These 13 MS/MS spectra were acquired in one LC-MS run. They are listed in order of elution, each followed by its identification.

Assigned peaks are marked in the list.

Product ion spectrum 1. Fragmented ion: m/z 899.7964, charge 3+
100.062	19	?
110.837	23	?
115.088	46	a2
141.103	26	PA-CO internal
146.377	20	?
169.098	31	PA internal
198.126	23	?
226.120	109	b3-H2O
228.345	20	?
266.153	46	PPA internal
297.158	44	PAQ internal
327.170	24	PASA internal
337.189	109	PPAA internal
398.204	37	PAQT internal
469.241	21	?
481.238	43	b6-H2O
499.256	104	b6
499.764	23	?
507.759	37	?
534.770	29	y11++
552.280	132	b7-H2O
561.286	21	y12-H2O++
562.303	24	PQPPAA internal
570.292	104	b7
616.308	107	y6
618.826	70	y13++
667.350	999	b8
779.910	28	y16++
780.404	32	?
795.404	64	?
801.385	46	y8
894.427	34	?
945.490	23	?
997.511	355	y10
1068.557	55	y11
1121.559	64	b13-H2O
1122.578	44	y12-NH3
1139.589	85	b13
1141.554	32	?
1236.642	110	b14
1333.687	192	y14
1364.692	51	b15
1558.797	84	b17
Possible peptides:
  AATPASAPAQTTAPQPPAAPVGQPETGGR	high
Chemical formula: C115H185N35O40 | Precursor mass error: +5.8 ppm | Precursor neutral mass: 2696.367 Da | Order not fixed by the main ion series: A1-S6, A9-A13, P20-V21, G22-Q23, P24-R29

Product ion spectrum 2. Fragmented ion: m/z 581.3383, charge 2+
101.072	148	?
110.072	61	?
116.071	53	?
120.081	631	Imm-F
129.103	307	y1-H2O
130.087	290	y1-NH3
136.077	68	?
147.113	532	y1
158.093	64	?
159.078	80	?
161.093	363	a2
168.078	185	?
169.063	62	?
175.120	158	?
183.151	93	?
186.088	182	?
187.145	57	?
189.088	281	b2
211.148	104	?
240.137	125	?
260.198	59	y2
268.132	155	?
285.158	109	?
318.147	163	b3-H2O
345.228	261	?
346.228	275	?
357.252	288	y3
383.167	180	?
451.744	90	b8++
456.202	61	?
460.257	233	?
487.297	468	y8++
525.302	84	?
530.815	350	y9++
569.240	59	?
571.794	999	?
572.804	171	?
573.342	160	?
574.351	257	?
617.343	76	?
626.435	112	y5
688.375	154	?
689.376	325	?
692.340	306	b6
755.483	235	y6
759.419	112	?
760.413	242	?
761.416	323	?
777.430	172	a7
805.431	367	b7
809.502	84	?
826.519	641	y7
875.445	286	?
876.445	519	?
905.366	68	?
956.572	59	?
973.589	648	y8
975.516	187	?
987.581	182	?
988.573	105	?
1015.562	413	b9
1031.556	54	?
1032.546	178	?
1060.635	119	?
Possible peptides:
  TSFAERIPLK	very high
Chemical formula: C53H88N14O15 | Precursor mass error: +5.8 ppm | Precursor neutral mass: 1160.662 Da | Order not fixed by the main ion series: none

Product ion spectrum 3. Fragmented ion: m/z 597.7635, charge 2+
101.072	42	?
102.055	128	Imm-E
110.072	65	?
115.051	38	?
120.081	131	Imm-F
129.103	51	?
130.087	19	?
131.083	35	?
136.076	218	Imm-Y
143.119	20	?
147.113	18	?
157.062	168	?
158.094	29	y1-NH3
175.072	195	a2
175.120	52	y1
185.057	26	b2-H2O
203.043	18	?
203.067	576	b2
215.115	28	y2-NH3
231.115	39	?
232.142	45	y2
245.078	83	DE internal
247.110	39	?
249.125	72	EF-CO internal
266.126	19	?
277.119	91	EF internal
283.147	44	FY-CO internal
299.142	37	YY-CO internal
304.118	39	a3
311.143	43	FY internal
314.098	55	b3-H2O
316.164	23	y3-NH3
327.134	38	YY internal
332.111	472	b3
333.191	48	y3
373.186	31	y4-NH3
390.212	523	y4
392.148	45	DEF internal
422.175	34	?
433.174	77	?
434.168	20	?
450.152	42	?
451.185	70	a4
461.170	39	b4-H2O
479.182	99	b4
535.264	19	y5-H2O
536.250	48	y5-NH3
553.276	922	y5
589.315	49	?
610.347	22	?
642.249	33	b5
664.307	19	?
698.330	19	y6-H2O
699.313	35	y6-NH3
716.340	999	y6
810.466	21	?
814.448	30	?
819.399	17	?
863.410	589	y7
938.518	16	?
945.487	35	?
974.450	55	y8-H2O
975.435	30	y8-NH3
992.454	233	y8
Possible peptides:
  SDEFYYGTGR	very high
Chemical formula: C53H71N13O19 | Precursor mass error: +11.3 ppm | Precursor neutral mass: 1193.512 Da | Order not fixed by the main ion series: S1-D2

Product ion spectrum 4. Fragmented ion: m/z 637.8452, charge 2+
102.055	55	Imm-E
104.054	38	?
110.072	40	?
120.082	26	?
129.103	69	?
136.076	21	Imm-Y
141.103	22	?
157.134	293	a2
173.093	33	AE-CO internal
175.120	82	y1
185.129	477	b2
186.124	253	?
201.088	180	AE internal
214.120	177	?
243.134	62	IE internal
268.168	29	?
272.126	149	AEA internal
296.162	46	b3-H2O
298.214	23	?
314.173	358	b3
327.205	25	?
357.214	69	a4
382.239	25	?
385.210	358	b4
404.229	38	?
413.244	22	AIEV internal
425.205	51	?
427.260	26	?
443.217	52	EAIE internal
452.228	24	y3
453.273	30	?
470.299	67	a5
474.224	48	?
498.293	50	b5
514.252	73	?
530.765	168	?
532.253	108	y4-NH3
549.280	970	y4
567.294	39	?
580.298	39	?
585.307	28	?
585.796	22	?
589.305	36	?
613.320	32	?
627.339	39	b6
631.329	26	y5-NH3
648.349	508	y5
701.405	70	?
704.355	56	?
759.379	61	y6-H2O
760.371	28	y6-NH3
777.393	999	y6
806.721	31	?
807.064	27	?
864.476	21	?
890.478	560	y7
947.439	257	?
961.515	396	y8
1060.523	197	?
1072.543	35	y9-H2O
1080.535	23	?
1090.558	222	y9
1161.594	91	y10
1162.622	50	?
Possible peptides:
  LAEAIEVPYNR	very high
Chemical formula: C57H91N15O18 | Precursor mass error: +7.2 ppm | Precursor neutral mass: 1273.676 Da | Order not fixed by the main ion series: Y9-N10

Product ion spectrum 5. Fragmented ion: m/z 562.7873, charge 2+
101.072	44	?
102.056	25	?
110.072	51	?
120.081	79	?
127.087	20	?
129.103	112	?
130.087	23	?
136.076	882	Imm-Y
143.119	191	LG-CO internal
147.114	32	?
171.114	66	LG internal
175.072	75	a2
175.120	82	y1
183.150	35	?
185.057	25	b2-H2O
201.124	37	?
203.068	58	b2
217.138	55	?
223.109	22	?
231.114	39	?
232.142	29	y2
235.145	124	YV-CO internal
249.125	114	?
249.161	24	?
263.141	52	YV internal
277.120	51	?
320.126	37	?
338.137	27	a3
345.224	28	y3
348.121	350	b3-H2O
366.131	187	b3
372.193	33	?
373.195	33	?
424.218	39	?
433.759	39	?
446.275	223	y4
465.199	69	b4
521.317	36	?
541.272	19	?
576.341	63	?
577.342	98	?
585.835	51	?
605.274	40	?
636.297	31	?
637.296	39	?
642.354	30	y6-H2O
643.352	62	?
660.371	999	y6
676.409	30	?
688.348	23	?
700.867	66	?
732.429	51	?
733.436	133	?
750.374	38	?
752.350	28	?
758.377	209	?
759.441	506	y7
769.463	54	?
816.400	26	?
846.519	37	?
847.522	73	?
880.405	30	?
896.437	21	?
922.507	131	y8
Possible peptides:
  DSYVVDTLGR	very high
Chemical formula: C48H77N13O18 | Precursor mass error: +8.1 ppm | Precursor neutral mass: 1123.560 Da | Order not fixed by the main ion series: D1-S2, V5-D6

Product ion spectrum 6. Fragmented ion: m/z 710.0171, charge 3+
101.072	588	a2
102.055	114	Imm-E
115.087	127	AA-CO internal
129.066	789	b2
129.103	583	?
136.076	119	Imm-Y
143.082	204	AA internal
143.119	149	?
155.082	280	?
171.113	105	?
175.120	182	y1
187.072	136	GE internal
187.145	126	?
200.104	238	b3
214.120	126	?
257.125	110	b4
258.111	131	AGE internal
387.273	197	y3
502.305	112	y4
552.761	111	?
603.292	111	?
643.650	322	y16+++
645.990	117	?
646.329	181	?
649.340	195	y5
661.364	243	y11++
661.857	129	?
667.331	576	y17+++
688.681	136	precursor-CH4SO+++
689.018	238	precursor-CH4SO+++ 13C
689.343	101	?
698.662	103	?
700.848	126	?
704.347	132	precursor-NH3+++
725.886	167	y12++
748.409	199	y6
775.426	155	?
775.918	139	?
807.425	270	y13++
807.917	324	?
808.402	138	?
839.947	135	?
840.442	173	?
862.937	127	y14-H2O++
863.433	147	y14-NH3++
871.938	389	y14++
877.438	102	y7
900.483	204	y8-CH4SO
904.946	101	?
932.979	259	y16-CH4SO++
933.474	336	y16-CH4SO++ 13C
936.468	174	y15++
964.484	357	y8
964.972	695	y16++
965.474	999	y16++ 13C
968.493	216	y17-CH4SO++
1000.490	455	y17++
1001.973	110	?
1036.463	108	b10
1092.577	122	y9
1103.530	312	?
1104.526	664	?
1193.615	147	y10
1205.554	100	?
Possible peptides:
  GAAGEEYEKTKSEVM(ox)DVLR	very high
Chemical formula: C89H146N24O34S | Precursor mass error: +6.6 ppm | Precursor neutral mass: 2127.029 Da | Order not fixed by the main ion series: G1-A2, V17-L18

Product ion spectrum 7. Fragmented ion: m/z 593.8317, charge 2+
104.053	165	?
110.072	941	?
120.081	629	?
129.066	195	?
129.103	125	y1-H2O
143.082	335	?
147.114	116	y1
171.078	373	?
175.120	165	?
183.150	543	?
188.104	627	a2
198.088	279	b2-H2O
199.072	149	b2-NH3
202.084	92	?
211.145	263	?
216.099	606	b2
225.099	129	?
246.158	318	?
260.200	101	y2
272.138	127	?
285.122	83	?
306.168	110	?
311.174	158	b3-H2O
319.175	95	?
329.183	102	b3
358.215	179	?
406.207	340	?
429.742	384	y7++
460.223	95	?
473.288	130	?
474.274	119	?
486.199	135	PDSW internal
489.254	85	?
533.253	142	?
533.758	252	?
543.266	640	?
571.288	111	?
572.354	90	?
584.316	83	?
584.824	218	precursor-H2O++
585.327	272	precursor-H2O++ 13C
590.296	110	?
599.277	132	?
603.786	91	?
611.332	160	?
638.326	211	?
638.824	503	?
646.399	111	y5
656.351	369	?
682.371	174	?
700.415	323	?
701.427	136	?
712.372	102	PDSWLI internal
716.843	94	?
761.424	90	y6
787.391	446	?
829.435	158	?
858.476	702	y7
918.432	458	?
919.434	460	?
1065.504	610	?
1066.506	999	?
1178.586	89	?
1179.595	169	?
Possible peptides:
  QSIPDSWLIK	very high
Chemical formula: C55H87N13O16 | Precursor mass error: +8.0 ppm | Precursor neutral mass: 1185.649 Da | Order not fixed by the main ion series: Q1-S2, S6-L8
Likely co-fragmented peptide: NTSSNPIFMMIHSGSR, 3+, precursor 593.62. Ions: 175.120: y1, 319.175: y3, 406.207: y4, 543.266: y5, 656.351: y6, 787.391: y7, 918.432: y8, 1065.504: y9, 1178.586: y10

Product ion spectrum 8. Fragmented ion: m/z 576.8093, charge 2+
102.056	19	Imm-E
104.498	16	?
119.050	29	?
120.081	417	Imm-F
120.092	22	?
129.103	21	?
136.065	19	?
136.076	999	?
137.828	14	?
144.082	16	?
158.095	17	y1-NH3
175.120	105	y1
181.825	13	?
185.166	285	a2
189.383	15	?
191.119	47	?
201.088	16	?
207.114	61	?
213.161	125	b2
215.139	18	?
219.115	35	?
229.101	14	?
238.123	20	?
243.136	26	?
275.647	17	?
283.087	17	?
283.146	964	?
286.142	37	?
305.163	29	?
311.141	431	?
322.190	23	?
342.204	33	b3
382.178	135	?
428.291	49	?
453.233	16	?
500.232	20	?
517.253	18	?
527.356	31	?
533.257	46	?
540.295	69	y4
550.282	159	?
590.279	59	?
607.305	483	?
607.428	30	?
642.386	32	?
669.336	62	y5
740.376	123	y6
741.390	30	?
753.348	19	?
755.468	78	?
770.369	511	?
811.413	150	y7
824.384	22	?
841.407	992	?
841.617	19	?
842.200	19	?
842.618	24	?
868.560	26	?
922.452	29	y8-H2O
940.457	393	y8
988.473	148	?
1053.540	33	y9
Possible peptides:
  VIEAAEFFAR	high
Chemical formula: C54H81N13O15 | Precursor mass error: +5.7 ppm | Precursor neutral mass: 1151.604 Da | Order not fixed by the main ion series: F7-A9
Likely co-fragmented peptide: GDIILDVPLAK, 2+, precursor 577.35. Ions: 286.142: b3, 428.291: y4, 527.356: y5, 642.386: y6, 755.468: y7, 868.560: y8

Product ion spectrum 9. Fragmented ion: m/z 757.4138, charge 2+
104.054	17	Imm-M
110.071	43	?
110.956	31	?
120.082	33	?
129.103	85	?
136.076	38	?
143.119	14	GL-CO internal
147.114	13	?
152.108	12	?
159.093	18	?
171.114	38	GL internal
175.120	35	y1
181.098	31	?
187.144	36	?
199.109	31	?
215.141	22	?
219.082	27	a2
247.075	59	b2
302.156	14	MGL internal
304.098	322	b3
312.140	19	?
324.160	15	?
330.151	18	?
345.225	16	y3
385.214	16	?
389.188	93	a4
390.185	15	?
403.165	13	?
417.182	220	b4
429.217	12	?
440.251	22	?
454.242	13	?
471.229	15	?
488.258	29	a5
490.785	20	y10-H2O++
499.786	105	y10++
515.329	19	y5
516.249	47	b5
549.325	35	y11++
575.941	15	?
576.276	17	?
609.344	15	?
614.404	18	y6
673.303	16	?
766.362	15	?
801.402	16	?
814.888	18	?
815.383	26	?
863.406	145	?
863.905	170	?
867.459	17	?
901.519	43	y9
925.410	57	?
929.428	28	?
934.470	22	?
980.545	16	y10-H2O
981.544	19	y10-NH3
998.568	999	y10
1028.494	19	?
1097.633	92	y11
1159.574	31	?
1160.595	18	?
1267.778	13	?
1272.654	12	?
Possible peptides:
  DMGLVPGTEVAVIGR	very high
Chemical formula: C65H112N18O21S | Precursor mass error: +10.6 ppm | Precursor neutral mass: 1512.813 Da | Order not fixed by the main ion series: D1-M2, G7-E9, A11-V12, I13-G14

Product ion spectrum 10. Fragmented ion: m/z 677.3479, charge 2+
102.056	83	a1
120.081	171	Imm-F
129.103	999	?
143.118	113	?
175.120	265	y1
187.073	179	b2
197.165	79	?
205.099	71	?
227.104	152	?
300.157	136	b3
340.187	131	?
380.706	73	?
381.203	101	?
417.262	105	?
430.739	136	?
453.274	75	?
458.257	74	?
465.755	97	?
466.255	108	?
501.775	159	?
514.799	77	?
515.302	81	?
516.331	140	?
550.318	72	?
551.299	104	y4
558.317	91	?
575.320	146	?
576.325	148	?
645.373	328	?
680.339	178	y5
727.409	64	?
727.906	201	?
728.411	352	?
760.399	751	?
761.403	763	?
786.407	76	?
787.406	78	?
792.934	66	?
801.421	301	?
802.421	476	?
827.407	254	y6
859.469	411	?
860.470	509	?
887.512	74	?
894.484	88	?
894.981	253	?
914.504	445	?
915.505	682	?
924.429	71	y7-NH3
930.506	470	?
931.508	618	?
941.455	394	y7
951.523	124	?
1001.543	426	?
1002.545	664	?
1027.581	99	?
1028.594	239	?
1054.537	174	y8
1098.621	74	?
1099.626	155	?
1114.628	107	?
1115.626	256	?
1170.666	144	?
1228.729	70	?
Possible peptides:
  EGLLNFENVYR	high
Chemical formula: C61H92N16O19 | Precursor mass error: +6.5 ppm | Precursor neutral mass: 1352.681 Da | Order not fixed by the main ion series: E1-G2, N8-Y10
Likely co-fragmented peptide: KIGFEPELLAAVDEVNKR, 3+, precursor 676.71. Ions: 417.262: y3, 516.331: y4, 575.320: b5, 645.373: y5, 760.399: y6, 801.421: b7, 859.469: y7, 914.504: b8, 930.506: y8, 1001.543: y9, 1027.581: b9, 1098.621: b10, 1114.628: y10

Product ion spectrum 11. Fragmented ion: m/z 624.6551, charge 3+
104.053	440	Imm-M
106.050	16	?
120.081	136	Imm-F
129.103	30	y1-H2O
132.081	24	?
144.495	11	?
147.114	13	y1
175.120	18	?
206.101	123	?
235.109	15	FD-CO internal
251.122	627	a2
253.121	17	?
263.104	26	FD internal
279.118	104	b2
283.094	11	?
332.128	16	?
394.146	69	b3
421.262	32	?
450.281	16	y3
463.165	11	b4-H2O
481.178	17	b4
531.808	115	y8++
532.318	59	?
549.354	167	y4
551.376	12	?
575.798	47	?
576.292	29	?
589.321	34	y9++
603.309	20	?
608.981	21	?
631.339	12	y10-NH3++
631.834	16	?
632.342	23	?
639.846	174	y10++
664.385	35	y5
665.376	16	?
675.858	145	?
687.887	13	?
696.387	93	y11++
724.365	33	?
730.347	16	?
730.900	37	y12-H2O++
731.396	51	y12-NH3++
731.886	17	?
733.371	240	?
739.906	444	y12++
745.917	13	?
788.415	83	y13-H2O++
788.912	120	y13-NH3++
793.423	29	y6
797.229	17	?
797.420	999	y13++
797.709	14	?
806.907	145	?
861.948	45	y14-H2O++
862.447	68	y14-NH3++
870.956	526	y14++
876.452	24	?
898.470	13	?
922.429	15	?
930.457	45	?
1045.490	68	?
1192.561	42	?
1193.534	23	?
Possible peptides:
  MFDSLTDRLEDVFRK	very high
Chemical formula: C82H130N22O26S | Precursor mass error: +10.0 ppm | Precursor neutral mass: 1870.943 Da | Order not fixed by the main ion series: R8-L9, F13-R14

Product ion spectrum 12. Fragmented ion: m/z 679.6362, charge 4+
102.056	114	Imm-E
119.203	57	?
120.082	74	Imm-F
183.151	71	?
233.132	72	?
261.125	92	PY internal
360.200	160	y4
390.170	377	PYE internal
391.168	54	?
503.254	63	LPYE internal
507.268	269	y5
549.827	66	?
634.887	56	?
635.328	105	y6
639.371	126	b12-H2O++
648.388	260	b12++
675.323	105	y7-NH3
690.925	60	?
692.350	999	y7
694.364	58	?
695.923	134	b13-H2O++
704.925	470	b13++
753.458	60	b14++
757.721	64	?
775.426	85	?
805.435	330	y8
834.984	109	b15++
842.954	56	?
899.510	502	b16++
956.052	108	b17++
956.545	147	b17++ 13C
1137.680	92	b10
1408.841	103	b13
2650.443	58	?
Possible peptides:
  KAMIRVPLLDGTLPYEILGQFGAGR	high
Chemical formula: C124H203N33O33S | Precursor mass error: +7.9 ppm | Precursor neutral mass: 2714.516 Da | Order not fixed by the main ion series: K1-D10, G11-T12, G22-R25

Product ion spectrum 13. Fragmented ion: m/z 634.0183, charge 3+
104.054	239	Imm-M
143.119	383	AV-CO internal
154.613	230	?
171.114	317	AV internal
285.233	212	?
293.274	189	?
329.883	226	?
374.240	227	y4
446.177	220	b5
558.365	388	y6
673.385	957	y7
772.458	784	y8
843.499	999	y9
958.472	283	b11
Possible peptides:
  AGMDALLSGAAVAVDALGGLK	high
Chemical formula: C82H142N22O27S | Precursor mass error: +10.3 ppm | Precursor neutral mass: 1899.033 Da | Order not fixed by the main ion series: A1-A5, L6-A11, A16-L17, G18-K21

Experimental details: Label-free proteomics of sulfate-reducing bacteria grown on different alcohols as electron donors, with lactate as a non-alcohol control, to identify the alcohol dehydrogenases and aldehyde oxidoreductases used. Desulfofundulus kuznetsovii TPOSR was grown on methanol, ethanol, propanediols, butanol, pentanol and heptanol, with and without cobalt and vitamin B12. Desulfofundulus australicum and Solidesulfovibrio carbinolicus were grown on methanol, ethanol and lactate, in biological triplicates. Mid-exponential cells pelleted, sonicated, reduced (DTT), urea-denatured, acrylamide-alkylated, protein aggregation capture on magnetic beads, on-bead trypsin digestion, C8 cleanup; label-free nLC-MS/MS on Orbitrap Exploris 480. Digestion protease: trypsin. Peptides were fragmented with HCD and the spectra were recorded on Orbitrap Exploris 480.